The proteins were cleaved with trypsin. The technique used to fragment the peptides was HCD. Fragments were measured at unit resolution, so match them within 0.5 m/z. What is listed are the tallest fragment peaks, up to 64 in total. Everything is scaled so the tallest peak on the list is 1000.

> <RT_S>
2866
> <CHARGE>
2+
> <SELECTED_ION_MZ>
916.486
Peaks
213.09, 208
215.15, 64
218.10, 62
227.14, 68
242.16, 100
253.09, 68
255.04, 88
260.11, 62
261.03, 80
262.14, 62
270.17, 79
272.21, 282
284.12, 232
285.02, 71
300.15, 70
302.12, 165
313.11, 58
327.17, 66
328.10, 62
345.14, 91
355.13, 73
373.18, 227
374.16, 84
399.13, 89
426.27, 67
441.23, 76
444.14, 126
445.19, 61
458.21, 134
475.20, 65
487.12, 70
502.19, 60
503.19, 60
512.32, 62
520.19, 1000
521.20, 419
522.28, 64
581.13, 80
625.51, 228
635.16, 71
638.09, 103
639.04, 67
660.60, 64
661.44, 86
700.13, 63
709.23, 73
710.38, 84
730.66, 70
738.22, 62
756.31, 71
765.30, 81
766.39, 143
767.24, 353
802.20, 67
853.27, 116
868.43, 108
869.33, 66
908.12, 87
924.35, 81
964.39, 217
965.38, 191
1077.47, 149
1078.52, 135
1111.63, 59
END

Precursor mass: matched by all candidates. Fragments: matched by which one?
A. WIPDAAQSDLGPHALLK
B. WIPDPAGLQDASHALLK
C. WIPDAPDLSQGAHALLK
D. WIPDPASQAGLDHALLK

Candidate C, WIPDAPDLSQGAHALLK. Matched b and y ion counts: 11 for A, 9 for B, 13 for C and 9 for D.

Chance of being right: 99%
Explained peaks:
m/z 242.16: y2-H2O
m/z 260.11: y2
m/z 272.21: a2
m/z 300.15: b2
m/z 355.13: y3-H2O
m/z 373.18: y3
m/z 426.27: y4-H2O
m/z 444.14: y4
m/z 581.13: y5
m/z 625.51: y12 2+
m/z 635.16: y6-NH3
m/z 709.23: y7
m/z 767.24: y15 2+ or a7
m/z 924.35: y9